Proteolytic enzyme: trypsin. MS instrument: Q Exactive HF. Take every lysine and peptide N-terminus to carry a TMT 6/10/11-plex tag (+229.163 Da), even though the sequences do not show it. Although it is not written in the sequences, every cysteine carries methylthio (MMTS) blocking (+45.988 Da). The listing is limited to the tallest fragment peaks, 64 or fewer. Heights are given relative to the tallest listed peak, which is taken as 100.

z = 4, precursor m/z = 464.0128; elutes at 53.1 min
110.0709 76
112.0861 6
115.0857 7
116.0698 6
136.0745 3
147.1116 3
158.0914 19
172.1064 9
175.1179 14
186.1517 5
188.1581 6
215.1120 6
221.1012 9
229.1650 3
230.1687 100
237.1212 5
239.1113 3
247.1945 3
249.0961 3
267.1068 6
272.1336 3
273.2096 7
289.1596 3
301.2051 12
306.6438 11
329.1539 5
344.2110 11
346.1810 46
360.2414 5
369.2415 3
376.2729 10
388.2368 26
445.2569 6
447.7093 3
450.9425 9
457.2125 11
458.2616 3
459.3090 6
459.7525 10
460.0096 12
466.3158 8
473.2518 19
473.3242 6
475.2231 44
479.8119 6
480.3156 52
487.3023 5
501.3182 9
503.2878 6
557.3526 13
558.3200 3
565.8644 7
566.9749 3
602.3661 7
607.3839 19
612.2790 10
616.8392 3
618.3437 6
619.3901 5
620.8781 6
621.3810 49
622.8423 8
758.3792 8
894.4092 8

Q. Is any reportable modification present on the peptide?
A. Modifications to report: none.

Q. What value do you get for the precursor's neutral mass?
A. Applying (m/z − 1.00728) × 4 yields 1852.022 Da.

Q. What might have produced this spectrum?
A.
- ASITKPGQHEGGGR: 0.99

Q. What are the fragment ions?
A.
mz,ion
175.1179,y1
289.1596,y3
346.1810,y4
475.2231,y5
612.2790,y6
306.6438,y6++
894.4092,y9
447.7093,y9++
301.2051,b1
388.2368,b2
501.3182,b3
602.3661,b4
480.3156,b5++
557.3526,b7++
621.3810,b8++
503.2878,b10+++
158.0914,y1-NH3
215.1120,y2-NH3
272.1336,y3-NH3
329.1539,y4-NH3
457.2125,y5-H2O
273.2096,a1
360.2414,a2
473.3242,a3
459.7525,precursor-NH3++++
618.3437,precursor+++
239.1113,internal HE-CO
249.0961,internal HE-H2O
267.1068,internal HE
459.3090,internal TK
110.0709,immonium H
112.0861,immonium R-NH3
230.1687,intact tag

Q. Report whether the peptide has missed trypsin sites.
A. No missed sites.

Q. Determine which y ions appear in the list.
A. y1, y3, y4, y5, y6 and y9.